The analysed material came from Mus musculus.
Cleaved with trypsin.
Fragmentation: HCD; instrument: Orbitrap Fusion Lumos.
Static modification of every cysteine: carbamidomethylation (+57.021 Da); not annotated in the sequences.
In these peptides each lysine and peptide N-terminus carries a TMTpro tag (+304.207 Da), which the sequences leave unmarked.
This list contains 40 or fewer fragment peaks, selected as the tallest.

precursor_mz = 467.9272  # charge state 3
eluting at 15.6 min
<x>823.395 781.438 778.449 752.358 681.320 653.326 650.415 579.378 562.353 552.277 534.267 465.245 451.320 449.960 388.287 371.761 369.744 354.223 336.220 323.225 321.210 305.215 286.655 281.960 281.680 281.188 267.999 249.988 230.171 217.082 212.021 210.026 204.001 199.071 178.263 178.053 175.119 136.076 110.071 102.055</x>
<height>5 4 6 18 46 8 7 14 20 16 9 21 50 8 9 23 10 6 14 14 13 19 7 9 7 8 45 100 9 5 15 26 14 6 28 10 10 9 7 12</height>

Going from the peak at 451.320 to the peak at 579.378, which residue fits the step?
The match is glutamine (Q): gap 128.058, residue mass 128.059.

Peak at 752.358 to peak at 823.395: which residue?
A residue mass of 71.037, that of alanine (A), matches the observed gap of 71.037.

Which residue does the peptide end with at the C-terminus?
Lysine (K)

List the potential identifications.
CSEAAQK (firm, 99%)

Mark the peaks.
y1 at 451.320 | b3 at 681.320 | b1 at 465.245 | y2-NH3 at 562.353 | tag ion at 305.215 | b4 at 752.358 | b2 at 552.277 | y2 at 579.378 | immonium E at 102.055 | b2-H2O at 534.267 | a3 at 653.326 | y2-NH3²⁺ at 281.680 | y3 at 650.415 | b5 at 823.395

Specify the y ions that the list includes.
y1, y2 and y3.

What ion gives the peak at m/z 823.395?
The ion b5 accounts for m/z 823.395: the first 5 residues (CSEAA), charge 1+.